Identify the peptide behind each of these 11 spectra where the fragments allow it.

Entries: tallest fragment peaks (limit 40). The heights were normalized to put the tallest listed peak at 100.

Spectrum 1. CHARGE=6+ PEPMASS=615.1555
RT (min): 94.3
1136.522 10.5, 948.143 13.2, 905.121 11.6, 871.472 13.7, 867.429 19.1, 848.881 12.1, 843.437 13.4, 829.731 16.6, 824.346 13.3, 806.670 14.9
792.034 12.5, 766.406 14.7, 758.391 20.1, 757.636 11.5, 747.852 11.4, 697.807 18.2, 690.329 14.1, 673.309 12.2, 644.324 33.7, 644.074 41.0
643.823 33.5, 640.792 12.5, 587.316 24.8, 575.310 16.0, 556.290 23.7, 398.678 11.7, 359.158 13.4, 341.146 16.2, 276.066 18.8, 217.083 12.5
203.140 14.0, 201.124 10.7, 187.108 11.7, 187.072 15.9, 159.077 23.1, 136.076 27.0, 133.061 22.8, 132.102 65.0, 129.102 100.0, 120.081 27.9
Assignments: -
Best match: no reliable match

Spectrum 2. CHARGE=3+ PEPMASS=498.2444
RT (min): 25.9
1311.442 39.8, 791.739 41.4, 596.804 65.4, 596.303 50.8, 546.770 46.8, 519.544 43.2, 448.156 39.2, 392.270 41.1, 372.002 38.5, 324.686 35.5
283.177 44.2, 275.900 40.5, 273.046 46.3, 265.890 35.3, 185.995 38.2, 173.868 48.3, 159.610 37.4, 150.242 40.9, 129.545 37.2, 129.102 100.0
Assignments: -
Best match: no peptide assigned

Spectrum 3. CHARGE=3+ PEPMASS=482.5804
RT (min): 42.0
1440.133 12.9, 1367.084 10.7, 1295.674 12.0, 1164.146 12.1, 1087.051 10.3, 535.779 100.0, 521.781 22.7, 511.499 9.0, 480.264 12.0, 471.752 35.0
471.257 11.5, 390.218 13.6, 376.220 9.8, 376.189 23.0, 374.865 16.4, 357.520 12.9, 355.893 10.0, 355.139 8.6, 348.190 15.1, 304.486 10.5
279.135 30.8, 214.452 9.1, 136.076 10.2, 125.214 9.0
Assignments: y_2 +PY 279.135; y_3 +P 376.189; b_6++ 390.218; b_7++ +Y 471.752; b_8++ +Q 535.779; Imm-Y 136.076
Best match: DRLRTHYQPPY
Assignment confidence: 90%
Modifications: none | Share of listed intensity explained: 50% | From protein: Liprin-alpha-1 isoform X1 (LOC113500255, A0A7E5W8E7) | Protein positions: 735-745

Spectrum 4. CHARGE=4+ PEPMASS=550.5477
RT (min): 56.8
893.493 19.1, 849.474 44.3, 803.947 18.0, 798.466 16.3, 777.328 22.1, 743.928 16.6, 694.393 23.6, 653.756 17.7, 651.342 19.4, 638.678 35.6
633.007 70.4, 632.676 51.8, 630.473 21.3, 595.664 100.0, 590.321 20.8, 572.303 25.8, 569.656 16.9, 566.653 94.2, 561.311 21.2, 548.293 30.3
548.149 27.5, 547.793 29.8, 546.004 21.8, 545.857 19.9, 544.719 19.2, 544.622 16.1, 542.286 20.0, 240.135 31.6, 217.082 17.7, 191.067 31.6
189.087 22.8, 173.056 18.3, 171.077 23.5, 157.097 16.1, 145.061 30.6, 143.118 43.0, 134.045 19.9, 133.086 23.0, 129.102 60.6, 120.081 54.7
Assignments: y_1 +D 134.045; y_2 +G 191.067; y_7 777.328; y_12++ 694.393; y_13++ +V 743.928; y_15++ +PN 849.474; y_15+++ 566.653; y_16+++ +S 595.664; y_17+++ +E 638.678; b_2 +DG 173.056; a_2 145.061
Best match: DGLESPNVKKLKLEDKDVGD
Assignment confidence: 90%
Modifications: none | Share of listed intensity explained: 35% | From protein: Uncharacterized protein LOC113494796 (LOC113494796, A0A7E5VL84) | Protein positions: 2281-2300

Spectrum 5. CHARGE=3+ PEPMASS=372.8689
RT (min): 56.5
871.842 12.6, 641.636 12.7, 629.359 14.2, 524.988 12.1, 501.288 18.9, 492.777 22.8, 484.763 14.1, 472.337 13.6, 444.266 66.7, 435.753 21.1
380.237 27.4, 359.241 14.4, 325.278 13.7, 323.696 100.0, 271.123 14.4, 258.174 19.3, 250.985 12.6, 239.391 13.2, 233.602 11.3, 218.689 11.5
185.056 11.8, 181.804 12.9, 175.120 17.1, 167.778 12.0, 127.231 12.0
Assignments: y_1 +R 175.120; y_3 +AL 359.241; y_4++ +R 258.174; y_5++ +M 323.696; y_6++ +L 380.237; y_7++ +Q 444.266; y_8++ +N 501.288; y_5-NH3 629.359; y_7-NH3++ 435.753; y_8-NH3++ 492.777
Best match: DNQLMRALR
Assignment confidence: 99%
Modifications: none | Share of listed intensity explained: 63% | From protein: RING-type E3 ubiquitin transferase (LOC113494849, A0A7E5VLG4) | Protein positions: 282-290

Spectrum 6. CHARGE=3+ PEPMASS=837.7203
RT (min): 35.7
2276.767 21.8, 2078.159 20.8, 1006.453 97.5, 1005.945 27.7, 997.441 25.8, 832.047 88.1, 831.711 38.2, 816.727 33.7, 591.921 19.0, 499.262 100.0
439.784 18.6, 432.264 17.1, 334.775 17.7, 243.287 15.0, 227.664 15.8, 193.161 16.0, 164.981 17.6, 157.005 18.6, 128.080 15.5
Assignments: -
Best match: none found

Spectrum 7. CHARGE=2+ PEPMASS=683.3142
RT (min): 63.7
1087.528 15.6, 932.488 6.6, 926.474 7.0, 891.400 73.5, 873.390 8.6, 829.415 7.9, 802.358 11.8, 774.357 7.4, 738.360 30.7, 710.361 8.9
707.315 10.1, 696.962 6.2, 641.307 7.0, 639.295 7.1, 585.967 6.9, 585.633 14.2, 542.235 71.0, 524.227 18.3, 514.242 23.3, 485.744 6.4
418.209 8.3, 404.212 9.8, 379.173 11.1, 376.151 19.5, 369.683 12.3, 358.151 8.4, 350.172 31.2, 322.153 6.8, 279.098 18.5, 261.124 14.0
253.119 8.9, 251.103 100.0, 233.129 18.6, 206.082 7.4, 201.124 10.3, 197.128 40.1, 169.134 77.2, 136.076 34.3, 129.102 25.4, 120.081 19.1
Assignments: y_2 +YA 253.119; y_3 +P 350.172; y_6 +HGY 707.315; y_8 +PS 891.400; y_10 +PV 1087.528; b_2 +DY 279.098; b_3 +P 376.151; y_8-H2O 873.390; a_2 251.103; int. PSH 322.153; int. HGY 358.151; int. PSHG 379.173; int. PSHGY 542.235; int. PSHGYP 639.295; Imm-Y 136.076
Best match: DYPVPSHGYPYA
Assignment confidence: 90%
Modifications: none | Share of listed intensity explained: 51% | From protein: Uncharacterized protein LOC113500859 (LOC113500859, A0A7E5WA94) | Protein positions: 62-73

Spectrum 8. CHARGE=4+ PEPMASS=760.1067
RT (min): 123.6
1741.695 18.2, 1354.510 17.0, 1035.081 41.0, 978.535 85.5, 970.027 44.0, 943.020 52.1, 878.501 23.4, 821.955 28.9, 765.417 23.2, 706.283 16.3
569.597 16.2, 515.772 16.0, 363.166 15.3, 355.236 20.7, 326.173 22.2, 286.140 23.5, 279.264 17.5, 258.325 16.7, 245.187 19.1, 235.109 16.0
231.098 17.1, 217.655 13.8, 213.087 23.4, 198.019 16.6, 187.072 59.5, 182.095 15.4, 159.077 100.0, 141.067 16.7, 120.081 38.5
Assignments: -
Best match: no reliable match

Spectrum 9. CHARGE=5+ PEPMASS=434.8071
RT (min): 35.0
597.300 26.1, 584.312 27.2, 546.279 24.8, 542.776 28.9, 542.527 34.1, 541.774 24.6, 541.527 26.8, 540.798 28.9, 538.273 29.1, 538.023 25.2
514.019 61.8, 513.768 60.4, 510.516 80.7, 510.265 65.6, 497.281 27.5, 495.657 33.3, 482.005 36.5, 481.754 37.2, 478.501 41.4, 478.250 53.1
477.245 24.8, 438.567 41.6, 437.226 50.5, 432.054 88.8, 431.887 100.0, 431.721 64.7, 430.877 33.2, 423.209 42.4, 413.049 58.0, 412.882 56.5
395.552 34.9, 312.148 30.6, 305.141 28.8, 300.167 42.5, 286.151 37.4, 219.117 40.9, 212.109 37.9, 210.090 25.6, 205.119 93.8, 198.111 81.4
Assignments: -
Best match: no peptide assigned

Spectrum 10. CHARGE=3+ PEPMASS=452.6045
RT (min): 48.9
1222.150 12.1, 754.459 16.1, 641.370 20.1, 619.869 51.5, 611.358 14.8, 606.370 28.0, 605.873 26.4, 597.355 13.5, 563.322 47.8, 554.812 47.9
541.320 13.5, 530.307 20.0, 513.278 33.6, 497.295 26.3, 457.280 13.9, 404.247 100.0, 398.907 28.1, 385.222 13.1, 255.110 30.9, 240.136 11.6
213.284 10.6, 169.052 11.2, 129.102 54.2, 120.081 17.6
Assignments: b_3 +DRI 385.222; b_4 +Q 513.278; b_5 +K 641.370; b_6 +I 754.459; b_9++ +KEN 563.322; b_10++ +L 619.869; b_2-NH3 255.110; b_8-H2O++ 497.295; b_9-NH3++ 554.812; b_10-NH3++ 611.358
Best match: DRIQKIKENLV
Assignment confidence: 99%
Modifications: none | Share of listed intensity explained: 46% | From protein: Dynein heavy chain, cytoplasmic (LOC113503403, A0A7E5WLB6) | Protein positions: 2091-2101

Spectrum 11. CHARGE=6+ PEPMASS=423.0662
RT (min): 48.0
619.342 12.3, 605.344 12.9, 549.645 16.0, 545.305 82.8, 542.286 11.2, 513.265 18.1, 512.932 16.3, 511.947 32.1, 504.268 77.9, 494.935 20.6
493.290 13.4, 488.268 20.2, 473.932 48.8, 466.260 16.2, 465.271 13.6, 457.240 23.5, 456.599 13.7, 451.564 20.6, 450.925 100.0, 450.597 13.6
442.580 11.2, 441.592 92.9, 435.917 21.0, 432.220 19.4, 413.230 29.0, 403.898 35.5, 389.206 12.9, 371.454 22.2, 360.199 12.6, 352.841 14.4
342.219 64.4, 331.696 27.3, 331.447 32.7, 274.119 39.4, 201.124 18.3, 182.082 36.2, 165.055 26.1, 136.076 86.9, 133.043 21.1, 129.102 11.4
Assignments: -
Best match: none found

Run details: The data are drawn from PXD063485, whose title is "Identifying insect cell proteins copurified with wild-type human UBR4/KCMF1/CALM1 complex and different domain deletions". The sample derives from Trichoplusia ni. Sample conditions: strain: High Five cells; material: purified recombinant human UBR4/KCMF1/CALM1 complex with copurified insect proteins; extract: HisTrap affinity and size-exclusion purification. Proteins were subjected to digestion with Asp-N. Instrument: Orbitrap Exploris 480, HCD.